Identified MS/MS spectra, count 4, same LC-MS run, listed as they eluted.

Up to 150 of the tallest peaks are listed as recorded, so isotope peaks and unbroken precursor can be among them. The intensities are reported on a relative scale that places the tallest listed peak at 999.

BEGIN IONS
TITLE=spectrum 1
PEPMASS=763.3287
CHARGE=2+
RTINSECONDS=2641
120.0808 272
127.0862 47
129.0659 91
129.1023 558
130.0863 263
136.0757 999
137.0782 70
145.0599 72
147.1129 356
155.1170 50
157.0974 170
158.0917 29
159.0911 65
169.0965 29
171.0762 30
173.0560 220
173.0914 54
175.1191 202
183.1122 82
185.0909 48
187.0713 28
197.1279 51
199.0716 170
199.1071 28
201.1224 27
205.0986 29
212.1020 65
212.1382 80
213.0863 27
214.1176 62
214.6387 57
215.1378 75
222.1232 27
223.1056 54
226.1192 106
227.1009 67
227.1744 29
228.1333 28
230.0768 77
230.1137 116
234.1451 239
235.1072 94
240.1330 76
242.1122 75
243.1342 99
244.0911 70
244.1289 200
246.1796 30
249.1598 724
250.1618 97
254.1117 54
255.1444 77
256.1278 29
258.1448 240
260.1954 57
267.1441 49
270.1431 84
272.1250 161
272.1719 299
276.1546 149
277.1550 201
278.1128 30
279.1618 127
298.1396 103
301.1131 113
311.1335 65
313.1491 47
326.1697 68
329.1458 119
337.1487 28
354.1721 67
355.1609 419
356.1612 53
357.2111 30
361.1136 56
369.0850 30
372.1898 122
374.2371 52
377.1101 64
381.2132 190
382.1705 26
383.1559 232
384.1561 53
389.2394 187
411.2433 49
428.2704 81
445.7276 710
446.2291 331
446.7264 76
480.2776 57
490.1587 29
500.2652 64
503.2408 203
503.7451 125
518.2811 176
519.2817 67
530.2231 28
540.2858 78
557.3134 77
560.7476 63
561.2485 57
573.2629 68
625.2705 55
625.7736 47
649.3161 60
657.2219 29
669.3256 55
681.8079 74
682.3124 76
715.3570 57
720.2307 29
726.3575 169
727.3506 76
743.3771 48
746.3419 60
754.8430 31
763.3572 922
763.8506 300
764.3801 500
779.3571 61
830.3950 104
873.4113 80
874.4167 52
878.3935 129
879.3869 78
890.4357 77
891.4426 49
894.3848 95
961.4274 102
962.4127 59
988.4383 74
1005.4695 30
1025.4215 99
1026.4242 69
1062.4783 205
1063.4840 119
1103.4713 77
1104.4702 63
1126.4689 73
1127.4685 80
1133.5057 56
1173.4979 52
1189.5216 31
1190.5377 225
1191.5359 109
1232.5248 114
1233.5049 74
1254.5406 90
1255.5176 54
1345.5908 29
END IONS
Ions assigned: {"147.1129": "y1 +K", "276.1546": "y2 +E", "389.2394": "y3 +L", "518.2811": "y4 +E", "649.3161": "y5 +M", "878.3935": "y7 +DN", "1025.4215": "y8 +M[Oxidation]", "1126.4689": "y9 +T", "1254.5406": "y11 +GA", "173.0560": "b2 +DG", "272.1250": "b3 +V", "329.1458": "b4 +G", "129.1023": "y1-H2O", "130.0863": "y1-NH3", "258.1448": "y2-H2O", "500.2652": "y4-H2O", "746.3419": "y6-NH3", "961.4274": "y8-CH4SO", "1062.4783": "y9-CH4SO", "1190.5377": "y11-CH4SO", "254.1117": "b3-H2O", "311.1335": "b4-H2O", "382.1705": "b5-H2O", "145.0599": "a2", "244.1289": "a3", "212.1020": "internal GAT-H2O", "214.1176": "internal GVG", "228.1333": "internal VGA", "230.1137": "internal GAT", "377.1101": "internal M[Oxidation]DN", "490.1587": "internal DNME", "519.2817": "y4 isotope", "1026.4242": "y8 isotope", "1063.4840": "y9-CH4SO isotope", "1127.4685": "y9 isotope", "1191.5359": "y11-CH4SO isotope"}
Proposed sequence: DGVGATM[Oxidation]DNMELEK (90%) / DGVGATMDNM[Oxidation]ELEK (5%)
Formula: C60H100N16O26S2
Calculated mass: 1524.6436 Da
Bonds covered: 11 of 13
Looks chimeric with: YLEDDFGEERPR, charge 2, m/z 763.35; its peaks: y1 175.1191, y2 272.1719, b2 277.1550, y3 428.2704, y4 557.3134, y6 743.3771, y8 1005.4695

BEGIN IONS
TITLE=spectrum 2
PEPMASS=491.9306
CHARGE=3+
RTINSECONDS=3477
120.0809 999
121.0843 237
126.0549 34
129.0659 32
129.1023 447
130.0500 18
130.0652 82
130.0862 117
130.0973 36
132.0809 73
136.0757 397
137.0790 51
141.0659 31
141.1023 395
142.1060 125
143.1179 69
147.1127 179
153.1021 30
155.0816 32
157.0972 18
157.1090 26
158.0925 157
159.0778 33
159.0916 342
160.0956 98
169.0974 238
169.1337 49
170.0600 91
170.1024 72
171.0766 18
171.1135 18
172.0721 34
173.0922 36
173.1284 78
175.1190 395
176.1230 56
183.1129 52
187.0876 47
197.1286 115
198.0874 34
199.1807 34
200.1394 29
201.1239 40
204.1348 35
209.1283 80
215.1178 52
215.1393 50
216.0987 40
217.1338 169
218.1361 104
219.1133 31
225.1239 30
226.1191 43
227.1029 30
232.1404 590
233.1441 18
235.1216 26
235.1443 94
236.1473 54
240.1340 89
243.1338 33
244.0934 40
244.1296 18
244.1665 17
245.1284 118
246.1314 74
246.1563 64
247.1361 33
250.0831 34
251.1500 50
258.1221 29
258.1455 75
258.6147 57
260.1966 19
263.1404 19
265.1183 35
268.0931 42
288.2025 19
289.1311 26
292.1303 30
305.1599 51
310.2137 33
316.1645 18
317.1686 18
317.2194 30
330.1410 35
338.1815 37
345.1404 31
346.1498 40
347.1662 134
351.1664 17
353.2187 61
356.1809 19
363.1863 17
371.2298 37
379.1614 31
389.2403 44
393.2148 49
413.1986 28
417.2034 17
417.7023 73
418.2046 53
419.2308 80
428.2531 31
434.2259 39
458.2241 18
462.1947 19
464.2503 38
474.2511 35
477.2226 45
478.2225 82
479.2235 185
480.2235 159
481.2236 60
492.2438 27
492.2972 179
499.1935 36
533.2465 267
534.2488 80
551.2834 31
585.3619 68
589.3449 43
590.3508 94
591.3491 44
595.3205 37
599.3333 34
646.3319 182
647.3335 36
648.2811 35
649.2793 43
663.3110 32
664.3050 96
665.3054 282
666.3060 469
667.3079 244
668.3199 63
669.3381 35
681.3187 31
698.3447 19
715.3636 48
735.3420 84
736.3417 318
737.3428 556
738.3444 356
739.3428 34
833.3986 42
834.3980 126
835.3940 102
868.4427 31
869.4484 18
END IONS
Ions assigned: {"175.1190": "y1 +R", "232.1404": "y2 +G", "347.1662": "y3 +D", "533.2465": "y4 +W", "646.3319": "y5 +I", "258.1455": "b2 +EK", "371.2298": "b3 +I", "715.3636": "b6 +TNE", "157.1090": "y1-H2O", "158.0925": "y1-NH3", "330.1410": "y3-NH3", "258.1221": "y4-H2O++", "258.6147": "y4-NH3++", "240.1340": "b2-H2O", "353.2187": "b3-H2O", "345.1404": "internal TNE", "458.2241": "internal ITNE", "159.0916": "Imm-W", "160.0956": "Imm-W isotope", "176.1230": "y1 isotope", "233.1441": "y2 isotope", "534.2488": "y4 isotope", "647.3335": "y5 isotope"}
Proposed sequence: EKITNELIWDGR (98%)
Formula: C65H104N18O21
Calculated mass: 1472.7623 Da
Bonds covered: 8 of 11

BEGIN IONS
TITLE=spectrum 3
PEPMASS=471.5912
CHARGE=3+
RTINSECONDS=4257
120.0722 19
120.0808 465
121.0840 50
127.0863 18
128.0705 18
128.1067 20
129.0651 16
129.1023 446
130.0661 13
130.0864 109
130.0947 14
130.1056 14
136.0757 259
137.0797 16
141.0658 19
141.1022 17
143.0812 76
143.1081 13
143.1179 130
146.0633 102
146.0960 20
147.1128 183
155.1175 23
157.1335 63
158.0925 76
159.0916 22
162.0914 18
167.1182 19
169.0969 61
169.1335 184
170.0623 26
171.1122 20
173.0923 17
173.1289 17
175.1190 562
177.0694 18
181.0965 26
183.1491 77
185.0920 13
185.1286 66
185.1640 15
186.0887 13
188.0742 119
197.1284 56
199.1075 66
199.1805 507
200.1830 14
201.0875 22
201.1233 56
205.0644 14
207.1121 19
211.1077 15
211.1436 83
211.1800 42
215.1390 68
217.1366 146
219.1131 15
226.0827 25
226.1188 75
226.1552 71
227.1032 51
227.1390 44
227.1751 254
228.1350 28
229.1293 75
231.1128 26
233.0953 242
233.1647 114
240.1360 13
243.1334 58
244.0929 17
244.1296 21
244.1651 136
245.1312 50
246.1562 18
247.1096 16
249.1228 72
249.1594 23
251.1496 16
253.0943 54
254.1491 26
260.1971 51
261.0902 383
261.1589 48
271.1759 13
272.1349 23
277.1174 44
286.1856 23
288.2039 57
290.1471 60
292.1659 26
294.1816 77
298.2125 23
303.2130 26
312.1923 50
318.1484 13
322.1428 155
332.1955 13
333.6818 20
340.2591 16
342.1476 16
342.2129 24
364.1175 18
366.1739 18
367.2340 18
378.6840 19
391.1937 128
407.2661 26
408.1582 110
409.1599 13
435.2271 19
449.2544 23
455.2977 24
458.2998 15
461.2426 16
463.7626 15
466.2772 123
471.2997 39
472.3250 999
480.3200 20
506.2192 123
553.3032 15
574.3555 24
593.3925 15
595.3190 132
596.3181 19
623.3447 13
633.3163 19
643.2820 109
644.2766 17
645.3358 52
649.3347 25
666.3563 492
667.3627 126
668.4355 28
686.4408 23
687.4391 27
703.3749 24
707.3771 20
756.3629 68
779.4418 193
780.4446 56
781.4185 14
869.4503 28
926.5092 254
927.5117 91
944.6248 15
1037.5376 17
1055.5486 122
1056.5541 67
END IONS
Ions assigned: {"175.1190": "y1 +R", "303.2130": "y2 +K", "466.2772": "y3 +Y", "595.3190": "y4 +E", "666.3563": "y5 +A", "333.6818": "y5++", "779.4418": "y6 +I", "926.5092": "y7 +F", "463.7626": "y7++", "1055.5486": "y8 +E", "227.1751": "b2 +II", "158.0925": "y1-NH3", "286.1856": "y2-NH3", "449.2544": "y3-NH3", "649.3347": "y5-NH3", "1037.5376": "y8-H2O", "199.1805": "a2", "332.1955": "internal FIA", "408.1582": "internal MEF", "461.2426": "internal EFIA", "120.0808": "Imm-F", "136.0757": "Imm-Y", "121.0840": "Imm-F isotope", "137.0797": "Imm-Y isotope", "200.1830": "a2 isotope", "409.1599": "internal MEF isotope", "596.3181": "y4 isotope", "667.3627": "y5 isotope", "780.4446": "y6 isotope", "927.5117": "y7 isotope", "1056.5541": "y8 isotope"}
Proposed sequence: IIMEFIAEYKR (99%)
Formula: C66H105N15O17S
Calculated mass: 1411.7534 Da
Bonds covered: 9 of 10

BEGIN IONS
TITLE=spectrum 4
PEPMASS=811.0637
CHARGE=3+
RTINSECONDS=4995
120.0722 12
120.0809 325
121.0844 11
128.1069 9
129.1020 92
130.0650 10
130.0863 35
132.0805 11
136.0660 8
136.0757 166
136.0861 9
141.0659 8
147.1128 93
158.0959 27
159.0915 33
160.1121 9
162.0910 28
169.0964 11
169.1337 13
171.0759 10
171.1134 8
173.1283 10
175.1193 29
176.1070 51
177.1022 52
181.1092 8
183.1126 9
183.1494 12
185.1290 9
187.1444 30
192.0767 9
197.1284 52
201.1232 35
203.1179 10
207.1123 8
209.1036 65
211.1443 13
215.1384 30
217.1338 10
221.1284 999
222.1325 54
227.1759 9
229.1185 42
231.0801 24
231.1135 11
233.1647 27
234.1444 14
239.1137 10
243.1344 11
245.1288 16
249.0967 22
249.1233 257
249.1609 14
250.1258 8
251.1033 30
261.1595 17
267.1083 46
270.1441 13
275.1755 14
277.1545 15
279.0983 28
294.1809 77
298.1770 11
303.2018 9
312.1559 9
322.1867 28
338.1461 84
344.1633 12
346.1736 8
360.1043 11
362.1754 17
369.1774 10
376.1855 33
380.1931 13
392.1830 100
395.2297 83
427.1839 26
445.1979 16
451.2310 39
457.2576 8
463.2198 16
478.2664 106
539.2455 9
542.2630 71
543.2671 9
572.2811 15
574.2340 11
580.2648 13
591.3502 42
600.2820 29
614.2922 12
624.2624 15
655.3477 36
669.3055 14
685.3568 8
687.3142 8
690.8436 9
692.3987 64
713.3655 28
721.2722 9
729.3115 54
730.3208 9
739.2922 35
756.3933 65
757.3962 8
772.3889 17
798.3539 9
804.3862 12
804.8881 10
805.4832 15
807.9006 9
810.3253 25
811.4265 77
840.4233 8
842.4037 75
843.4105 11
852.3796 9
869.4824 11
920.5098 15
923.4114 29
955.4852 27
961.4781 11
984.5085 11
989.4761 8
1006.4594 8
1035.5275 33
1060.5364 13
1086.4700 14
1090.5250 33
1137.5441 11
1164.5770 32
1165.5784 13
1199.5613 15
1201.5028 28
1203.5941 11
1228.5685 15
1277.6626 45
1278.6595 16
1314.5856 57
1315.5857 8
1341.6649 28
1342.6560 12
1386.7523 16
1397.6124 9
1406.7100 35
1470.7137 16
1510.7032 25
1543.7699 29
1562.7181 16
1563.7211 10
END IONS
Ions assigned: {"147.1128": "y1 +K", "294.1809": "y2 +F", "395.2297": "y3 +T", "542.2630": "y4 +M[Oxidation]", "655.3477": "y5 +I", "756.3933": "y6 +T", "869.4824": "y7 +I", "984.5085": "y8 +D", "1228.5685": "y10 +ED", "1341.6649": "y11 +I", "1470.7137": "y12 +E", "804.3862": "y13++ +H", "249.1233": "b2 +TF", "961.4781": "b8", "1090.5250": "b9 +E", "1203.5941": "b10 +I", "1562.7181": "b13 +EDD", "129.1020": "y1-H2O", "130.0863": "y1-NH3", "277.1545": "y2-NH3", "478.2664": "y4-CH4SO", "591.3502": "y5-CH4SO", "692.3987": "y6-CH4SO", "805.4832": "y7-CH4SO", "920.5098": "y8-CH4SO", "1164.5770": "y10-CH4SO", "1277.6626": "y11-CH4SO", "1406.7100": "y12-CH4SO", "1543.7699": "y13-CH4SO", "772.3889": "y13-CH4SO++", "231.1135": "b2-H2O", "221.1284": "a2", "181.1092": "internal AH-CO", "185.1290": "internal IA", "187.1444": "internal IT-CO", "197.1284": "internal IT-H2O", "201.1232": "internal LD-CO", "209.1036": "internal AH", "215.1384": "internal IT", "229.1185": "internal LD", "233.1647": "internal FL-CO", "239.1137": "internal HE-CO", "243.1344": "internal EI", "249.0967": "internal HE-H2O", "251.1033": "internal DY-CO", "261.1595": "internal FL", "267.1083": "internal HE", "279.0983": "internal DY", "322.1867": "internal IAH", "338.1461": "internal AHE", "344.1633": "internal TIM[Oxidation]-H2O", "360.1043": "internal EDD", "362.1754": "internal TIM[Oxidation]", "376.1855": "internal FLD", "380.1931": "internal HEI", "392.1830": "internal LDY", "451.2310": "internal IAHE", "463.2198": "internal DYIA", "120.0809": "Imm-F", "136.0757": "Imm-Y", "121.0844": "Imm-F isotope", "222.1325": "a2 isotope", "250.1258": "b2 isotope", "543.2671": "y4 isotope", "757.3962": "y6 isotope", "804.8881": "y13++ isotope", "1165.5784": "y10-CH4SO isotope", "1278.6595": "y11-CH4SO isotope", "1563.7211": "b13 isotope"}
Proposed sequence: TFLDYIAHEIEDDITIM[Oxidation]TFK (99%)
Formula: C111H167N23O36S
Calculated mass: 2430.1665 Da
Bonds covered: 13 of 19

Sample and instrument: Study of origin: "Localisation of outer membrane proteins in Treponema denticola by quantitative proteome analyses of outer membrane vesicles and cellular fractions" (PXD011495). Taxon: Treponema denticola ATCC 35405. Label-free proteomics of Treponema denticola outer membrane vesicles and cellular fractions to localise outer membrane proteins and lipoproteins. Whole cell samples are compared with other fractions across replicates. The sample: strain: ATCC 35405. Cleaved with trypsin. Spectra were acquired on Q Exactive.